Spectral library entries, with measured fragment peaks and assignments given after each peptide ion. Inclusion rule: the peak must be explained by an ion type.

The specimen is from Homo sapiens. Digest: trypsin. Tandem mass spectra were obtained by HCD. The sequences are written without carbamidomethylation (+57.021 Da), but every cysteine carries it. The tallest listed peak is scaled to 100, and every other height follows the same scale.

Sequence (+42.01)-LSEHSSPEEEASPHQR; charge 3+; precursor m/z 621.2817
1) 102.055 / 57 [Imm-E]
2) 110.071 / 30 [Imm-H]
3) 128.107 / 39 [a1]
4) 175.119 / 22 [y1]
5) 220.621 / 7 [y3++]
6) 225.123 / 18 [b2-H2O]
7) 227.102 / 11 [internal-PE]
8) 269.148 / 30 [y4++]
9) 303.178 / 17 [y2]
10) 312.663 / 8 [y5++]
11) 348.182 / 8 [y6++]
12) 356.143 / 7 [internal-PEE]
13) 403.699 / 12 [y7-H2O++]
14) 440.236 / 8 [y3]
15) 455.199 / 17 [b8++]
16) 497.556 / 7 [y13+++]
17) 509.234 / 8 [b4]
18) 519.720 / 18 [b9++]
19) 537.289 / 100 [y4]
20) 590.267 / 17 [y10++]
21) 596.269 / 11 [b5]
22) 615.275 / 8 [prec-H2O+++]
23) 615.609 / 16 [prec-NH3+++]
24) 624.320 / 67 [y5]
25) 665.292 / 25 [b6-H2O]
26) 683.298 / 39 [b6]
27) 695.358 / 53 [y6]
28) 736.831 / 8 [y13-H2O++]
29) 745.832 / 8 [y13++]
30) 824.401 / 31 [y7]
31) 853.874 / 8 [y15++]
32) 909.391 / 29 [b8]
33) 935.442 / 7 [y8-H2O]
34) 953.441 / 20 [y8]
35) 1038.437 / 35 [b9]
36) 1167.469 / 11 [b10]
37) 1179.528 / 9 [y10]
Estimated confidence: 0.99

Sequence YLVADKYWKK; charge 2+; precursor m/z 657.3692
1) 129.103 / 19 [y1-H2O]
2) 130.087 / 5 [y1-NH3]
3) 136.077 / 46 [Imm-Y]
4) 147.114 / 25 [y1]
5) 249.161 / 100 [a2]
6) 277.156 / 73 [b2]
7) 376.223 / 5 [b3]
8) 461.289 / 6 [y3]
9) 519.297 / 44 [y8++]
10) 575.838 / 23 [y9++]
11) 648.859 / 7 [prec-NH3++]
12) 752.448 / 11 [y5]
13) 853.451 / 7 [b7]
14) 867.480 / 7 [y6]
15) 868.481 / 8 [y6 iso1]
16) 938.527 / 49 [y7]
17) 1037.588 / 77 [y8]
Estimated confidence: 0.99

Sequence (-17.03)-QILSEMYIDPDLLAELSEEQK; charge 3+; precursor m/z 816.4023
1) 136.076 / 19 [Imm-Y]
2) 147.113 / 7 [y1]
3) 183.113 / 10 [internal-LS-H2O]
4) 199.071 / 52 [internal-SE-H2O]
5) 201.124 / 7 [internal-LS]
6) 213.087 / 34 [internal-DP]
7) 217.082 / 26 [internal-SE]
8) 249.160 / 19 [internal-YI-CO]
9) 257.163 / 5 [y2-H2O]
10) 258.107 / 5 [internal-EQ]
11) 258.145 / 7 [y2-NH3]
12) 267.116 / 16 [internal-MY-CO]
13) 275.171 / 7 [y2]
14) 277.155 / 7 [internal-YI]
15) 295.111 / 10 [internal-MY]
16) 310.209 / 5 [a3]
17) 312.157 / 5 [internal-LSE-H2O]
18) 326.171 / 17 [internal-IDP]
19) 328.113 / 26 [internal-DPD]
20) 330.112 / 5 [internal-SEM-H2O]
21) 330.167 / 8 [internal-LSE]
22) 338.207 / 47 [b3]
23) 348.122 / 20 [internal-SEM]
24) 386.202 / 9 [y3-H2O]
25) 392.182 / 9 [internal-YID]
26) 404.213 / 7 [y3]
27) 407.229 / 37 [b4-H2O]
28) 425.239 / 11 [b4]
29) 439.255 / 6 [internal-PDLL]
30) 441.197 / 29 [internal-IDPD]
31) 511.189 / 5 [internal-SEMY]
32) 533.257 / 20 [y4]
33) 536.273 / 54 [b5-H2O]
34) 554.282 / 69 [b5]
35) 620.293 / 50 [y5]
36) 685.322 / 42 [b6]
37) 733.372 / 43 [y6]
38) 848.389 / 27 [b7]
39) 862.413 / 43 [y7]
40) 933.453 / 100 [y8]
41) 938.460 / 5 [y16-H2O++]
42) 1046.542 / 46 [y9]
43) 1371.701 / 32 [y12]
44) 1486.737 / 19 [y13]
45) 1487.733 / 25 [y13 iso1]
Estimated confidence: 0.99